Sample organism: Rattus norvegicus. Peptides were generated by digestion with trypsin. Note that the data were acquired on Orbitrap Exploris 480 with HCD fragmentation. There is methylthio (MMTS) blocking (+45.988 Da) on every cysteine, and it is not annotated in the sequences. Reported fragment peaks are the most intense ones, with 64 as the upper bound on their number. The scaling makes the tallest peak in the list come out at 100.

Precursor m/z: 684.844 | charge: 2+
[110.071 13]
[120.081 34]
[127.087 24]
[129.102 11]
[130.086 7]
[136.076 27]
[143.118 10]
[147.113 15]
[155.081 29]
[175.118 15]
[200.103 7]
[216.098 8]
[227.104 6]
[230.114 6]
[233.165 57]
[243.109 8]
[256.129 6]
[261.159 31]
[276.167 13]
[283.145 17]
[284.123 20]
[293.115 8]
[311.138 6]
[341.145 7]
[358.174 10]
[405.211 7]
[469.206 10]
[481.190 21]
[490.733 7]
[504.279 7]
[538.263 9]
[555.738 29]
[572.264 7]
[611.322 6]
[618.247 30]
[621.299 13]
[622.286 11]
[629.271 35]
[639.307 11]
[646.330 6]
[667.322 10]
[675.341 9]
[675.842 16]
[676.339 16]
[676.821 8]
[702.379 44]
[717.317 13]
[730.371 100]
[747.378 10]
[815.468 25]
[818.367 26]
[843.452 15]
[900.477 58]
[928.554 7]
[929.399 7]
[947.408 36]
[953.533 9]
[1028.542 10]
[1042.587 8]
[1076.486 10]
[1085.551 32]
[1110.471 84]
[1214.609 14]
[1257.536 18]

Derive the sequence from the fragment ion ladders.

The precursor is at m/z 684.844, its charge is 2+, and its neutral mass is 1367.673 Da.

Starting from water plus a proton (19.018), the y series reads from the C-terminus:
y1 175.118: +156.100 = R
y2 276.167: +101.049 = T
y3 405.211: +129.044 = E
y4 504.279: +99.068 = V
y6 730.371: +226.092 = a gap that could be E + P
y7 843.452: +113.081 = L/I
y8 900.477: +57.025 = G
y9 1028.542: +128.065 = Q
y10 1085.551: +57.009 = G
y11 1214.609: +129.058 = E
Interval from the last y ion to the full peptide (MH+): 154.07 = a gap that could be G + P

Series: b; read from: N-terminus; start: a proton (1.007):
b2 155.081: +154.074 = a gap that could be G + P
b3 284.123: +129.042 = E
b4 341.145: +57.022 = G
b5 469.206: +128.061 = Q
b7 639.307: +170.101 = a gap that could be A + V, or G + L/I

These steps get as far as (154.074 Da)EGQGL(226.092 Da)VETR, leaving the gaps open. Each L may be isoleucine.

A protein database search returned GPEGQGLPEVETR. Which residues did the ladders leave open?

154.074: GP, 154.074 by calculation
226.092: PE, 226.095 by calculation
Calculated mass 1367.668 Da; observed 1367.673 Da.

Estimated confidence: very high, 99%
Labelled peaks:
- 127.087: a2
- 155.081: b2
- 175.118: y1
- 243.109: internal GQG
- 256.129: a3
- 276.167: y2
- 284.123: b3
- 341.145: b4
- 405.211: y3
- 469.206: b5
- 504.279: y4
- 621.299: b7-H2O
- 622.286: b7-NH3
- 639.307: b7
- 675.842: p-H2O 2+
- 676.339: p-NH3 2+
- 730.371: y6
- 843.452: y7
- 900.477: y8
- 1028.542: y9
- 1076.486: b11-NH3
- 1085.551: y10
- 1214.609: y11
Likely co-fragmented peptide: IFYETVHGQCK/2 at m/z 685.82, with y1 147.113, b2 261.159, y4 481.190, y5 618.247, y6 717.317, y7 818.367, y8 947.408, y9 1110.471, y10 1257.536